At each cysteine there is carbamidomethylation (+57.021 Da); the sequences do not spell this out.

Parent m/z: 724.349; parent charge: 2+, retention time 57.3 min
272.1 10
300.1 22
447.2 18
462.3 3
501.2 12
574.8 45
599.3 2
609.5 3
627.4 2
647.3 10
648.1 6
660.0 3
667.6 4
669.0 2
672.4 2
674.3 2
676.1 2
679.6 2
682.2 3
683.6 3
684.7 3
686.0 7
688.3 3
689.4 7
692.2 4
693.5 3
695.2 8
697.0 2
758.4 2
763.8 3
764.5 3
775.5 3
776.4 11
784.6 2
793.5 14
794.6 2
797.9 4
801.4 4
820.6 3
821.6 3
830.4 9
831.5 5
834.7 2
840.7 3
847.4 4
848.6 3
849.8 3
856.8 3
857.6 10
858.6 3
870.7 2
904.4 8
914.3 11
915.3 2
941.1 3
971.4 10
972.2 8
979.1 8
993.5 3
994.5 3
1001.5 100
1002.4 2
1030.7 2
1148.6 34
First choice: GLEFPGAEGQWTR
Certainty: high, 99%
Formula: C65H94N18O20 | Calculated monoisotopic mass: 1446.6892 Da | Intensity explained: 61% | Bond coverage: 7 of 12 | Measured neutral mass: 1446.683 Da | Peptide ends: one end was not made by the enzyme | Order taken from the database: G1-E3, G9-Q10, W11-R13
Peak annotations: 462.3 [y3+], 647.3 [y5+], 776.4 [y6+], 847.4 [y7+], 904.4 [y8+], 1001.5 [y9+], 501.2 [y9++], 1148.6 [y10+], 574.8 [y10++], 300.1 [b3+], 447.2 [b4+], 672.4 [b7+], 801.4 [b8+], 758.4 [y6-H2O+], 272.1 [a3+], 830.4 [a9+ or y7-NH3+], 848.6 [y7+ M+1], 1002.4 [y9+ M+1]

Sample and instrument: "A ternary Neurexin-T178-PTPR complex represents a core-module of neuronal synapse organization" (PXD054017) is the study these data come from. Organisms in this study: Mus musculus and Rattus norvegicus. Sample details: material: brain membrane fraction; treatment: affinity purification with anti-NRX1-3; method: Orbitrap Elite, CID top10. Proteins were cut into peptides with trypsin. Ions fragmented via CID. Fragment tolerance: 0.5 m/z.